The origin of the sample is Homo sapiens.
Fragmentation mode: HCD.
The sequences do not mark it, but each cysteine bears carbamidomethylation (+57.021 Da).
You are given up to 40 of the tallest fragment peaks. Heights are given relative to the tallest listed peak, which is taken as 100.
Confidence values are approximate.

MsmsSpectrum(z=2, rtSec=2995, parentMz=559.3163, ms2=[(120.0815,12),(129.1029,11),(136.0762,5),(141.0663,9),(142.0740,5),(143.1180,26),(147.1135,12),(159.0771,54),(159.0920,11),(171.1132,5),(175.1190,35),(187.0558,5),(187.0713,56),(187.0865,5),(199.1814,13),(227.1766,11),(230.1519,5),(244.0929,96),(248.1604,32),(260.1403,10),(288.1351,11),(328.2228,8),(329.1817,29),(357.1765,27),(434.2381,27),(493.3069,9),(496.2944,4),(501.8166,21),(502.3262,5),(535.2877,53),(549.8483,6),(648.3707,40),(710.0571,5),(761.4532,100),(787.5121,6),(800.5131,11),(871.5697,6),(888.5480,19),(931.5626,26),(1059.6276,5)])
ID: DAGILITWTK - 0.99
Molecular formula: C52H84N12O15
Precursor error: +0.1 ppm
Protein match: Hexokinase-1 (HK1, P19367)
Order not fixed by the main ion series: D1-A2
Interpreted peaks: {"y1-18": 129.10, "int. GI-28": 143.12, "y1": 147.11, "a2": 159.08, "Imm-W": 159.09, "int. GI": 171.11, "b2": 187.07, "int. IL-28": 199.18, "int. IL": 227.18, "y2-18": 230.15, "b3": 244.09, "y2": 248.16, "int. TW-28": 260.14, "int. TW": 288.14, "int. LIT": 328.22, "a4": 329.18, "b4": 357.18, "y3": 434.24, "y4": 535.29, "y5": 648.37, "y6": 761.45, "y8": 931.56}